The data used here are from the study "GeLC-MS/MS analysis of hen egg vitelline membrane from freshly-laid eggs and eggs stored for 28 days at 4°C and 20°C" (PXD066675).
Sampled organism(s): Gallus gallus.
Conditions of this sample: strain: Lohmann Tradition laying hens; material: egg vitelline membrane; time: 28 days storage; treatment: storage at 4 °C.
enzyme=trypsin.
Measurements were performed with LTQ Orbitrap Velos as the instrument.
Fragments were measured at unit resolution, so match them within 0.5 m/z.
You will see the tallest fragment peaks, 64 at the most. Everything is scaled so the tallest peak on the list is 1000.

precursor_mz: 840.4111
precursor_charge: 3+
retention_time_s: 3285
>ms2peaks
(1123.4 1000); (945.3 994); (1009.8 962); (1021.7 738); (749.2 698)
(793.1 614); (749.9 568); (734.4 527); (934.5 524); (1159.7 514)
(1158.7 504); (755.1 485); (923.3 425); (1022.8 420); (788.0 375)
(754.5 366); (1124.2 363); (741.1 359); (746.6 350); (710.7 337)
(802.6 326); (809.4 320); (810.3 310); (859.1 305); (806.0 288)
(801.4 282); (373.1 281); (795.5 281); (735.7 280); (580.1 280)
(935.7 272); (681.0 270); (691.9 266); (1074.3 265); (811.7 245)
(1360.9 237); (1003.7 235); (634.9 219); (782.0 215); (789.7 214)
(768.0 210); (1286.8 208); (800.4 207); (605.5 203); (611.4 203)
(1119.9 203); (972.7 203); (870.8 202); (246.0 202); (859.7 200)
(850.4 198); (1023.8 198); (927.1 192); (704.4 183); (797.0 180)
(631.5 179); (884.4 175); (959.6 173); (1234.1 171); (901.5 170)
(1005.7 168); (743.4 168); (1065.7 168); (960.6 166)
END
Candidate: C[Carbamidomethyl]LVEKGDVAFIQHSTVEENTGGK via the M+1 peak (0.80)
Observed mass: 2518.211 Da (M+1 peak)
Interpreted peaks: 580.1 = y(11)++ | 634.9 = y(12)-H2O++ | 681.0 = b(12)++ | 734.4 = y(7) | 749.2 = y(21)+++ or b(13)++ | 793.1 = b(14)++ | 802.6 = b(7) | 809.4 = y(15)++ | 859.1 = y(16)++ | 901.5 = b(8) | 934.5 = y(9) | 935.7 = y(9) isotope | 945.3 = y(18)++ | 972.7 = b(9) | 1021.7 = y(10) | 1022.8 = y(10) isotope | 1123.4 = y(21)++ | 1158.7 = y(11) | 1286.8 = y(12) | 1360.9 = b(12)